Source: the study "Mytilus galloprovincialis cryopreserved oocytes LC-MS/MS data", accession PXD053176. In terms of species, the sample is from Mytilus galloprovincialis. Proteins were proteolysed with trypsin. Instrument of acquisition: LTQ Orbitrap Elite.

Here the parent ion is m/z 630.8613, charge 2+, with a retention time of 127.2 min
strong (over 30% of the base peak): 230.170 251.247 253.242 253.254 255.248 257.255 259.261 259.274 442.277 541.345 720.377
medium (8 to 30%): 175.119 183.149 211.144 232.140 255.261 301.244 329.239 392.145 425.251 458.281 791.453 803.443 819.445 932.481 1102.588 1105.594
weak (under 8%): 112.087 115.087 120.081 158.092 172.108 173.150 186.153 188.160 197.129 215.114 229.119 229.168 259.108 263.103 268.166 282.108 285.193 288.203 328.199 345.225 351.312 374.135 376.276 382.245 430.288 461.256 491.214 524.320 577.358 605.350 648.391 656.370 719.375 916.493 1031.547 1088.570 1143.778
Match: [TMT6plex]-VEFDVPIGR
Confidence in the match: 0.99
Not ruled out: -
Molecular formula: C55[13C]4H94N13[15N]O16; Precursor mass error: +0.3 ppm; Share of listed intensity explained: 58%; Species: Mytilus galloprovincialis
Ion assignments: 720.377 (b4), 541.345 (y5), 230.170 (whole tag), 442.277 (y4), 175.119 (y1), 819.445 (b5), 425.251 (y4-NH3), 183.149 (PI-CO internal), 458.281 (b2), 301.244 (a1), 932.481 (y8), 329.239 (b1), 803.443 (y7), 211.144 (PI internal), 791.453 (a5), 232.140 (y2), 392.145 (EFD internal), 605.350 (b3), 215.114 (y2-NH3), 374.135 (EFD-H2O internal), 120.081 (immonium F), 158.092 (y1-NH3), 268.166 (PIG internal), 197.129 (VP internal), 430.288 (a2), 916.493 (b6), 328.199 (y3-NH3), 577.358 (a3), 524.320 (y5-NH3), 491.214 (EFDV internal), 263.103 (FD internal), 656.370 (y6), 112.087 (immonium R-NH3), 345.225 (y3)